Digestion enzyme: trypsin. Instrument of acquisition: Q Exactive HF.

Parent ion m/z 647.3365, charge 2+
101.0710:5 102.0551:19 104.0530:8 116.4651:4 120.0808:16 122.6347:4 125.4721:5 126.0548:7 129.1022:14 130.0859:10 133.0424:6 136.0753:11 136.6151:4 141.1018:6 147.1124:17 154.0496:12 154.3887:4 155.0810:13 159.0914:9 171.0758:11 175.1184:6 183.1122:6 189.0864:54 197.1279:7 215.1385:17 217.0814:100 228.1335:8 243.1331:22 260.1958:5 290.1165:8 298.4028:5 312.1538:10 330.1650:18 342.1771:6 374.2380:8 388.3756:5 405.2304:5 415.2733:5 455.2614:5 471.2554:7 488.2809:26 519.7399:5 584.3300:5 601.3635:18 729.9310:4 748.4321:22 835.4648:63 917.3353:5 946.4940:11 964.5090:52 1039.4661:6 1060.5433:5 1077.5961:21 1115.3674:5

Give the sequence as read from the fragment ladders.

The precursor appears at m/z 647.3365 with charge 2+; its neutral mass is 1292.658 Da.

y ladder as read from the C-terminus, with water plus a proton (19.018) as the base:
y1 147.1124: +128.0946 = K
y2 260.1958: +113.0834 = L/I
y3 374.2380: +114.0422 = N
y4 488.2809: +114.0429 = N
y5 601.3635: +113.0826 = L/I
y6 748.4321: +147.0686 = F
y7 835.4648: +87.0327 = S
y8 964.5090: +129.0442 = E
y9 1077.5961: +113.0871 = L/I
Last y ion to whole peptide (MH+): 216.07 = possibly D + T, or E + S (order not shown)

b ladder, starting at 1.007 for a proton, read from the N-terminus:
b2 217.0814: +216.0741 = possibly D + T, or E + S (order not shown)
b3 330.1650: +113.0836 = L/I

Combined: [216.0741 Da]LESFLNNLK. These steps give only the mass of each gap. Read L as L or I.

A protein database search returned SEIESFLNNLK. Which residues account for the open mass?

216.0741: SE, 216.075 by calculation
Total: 1292.661 Da calculated, 1292.658 Da from the precursor.

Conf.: secure
Annotation: 147.11 (y1); 260.20 (y2); 374.24 (y3); 488.28 (y4); 601.36 (y5); 748.43 (y6); 835.46 (y7); 964.51 (y8); 1077.60 (y9); 217.08 (b2); 330.17 (b3); 129.10 (y1-H2O); 130.09 (y1-NH3); 471.26 (y4-NH3); 946.49 (y8-H2O); 312.15 (b3-H2O); 189.09 (a2); 215.14 (int. EI-CO); 228.13 (int. LN); 243.13 (int. EI); 342.18 (int. LNN); 455.26 (int. LNNL); 102.06 (immonium E); 120.08 (immonium F)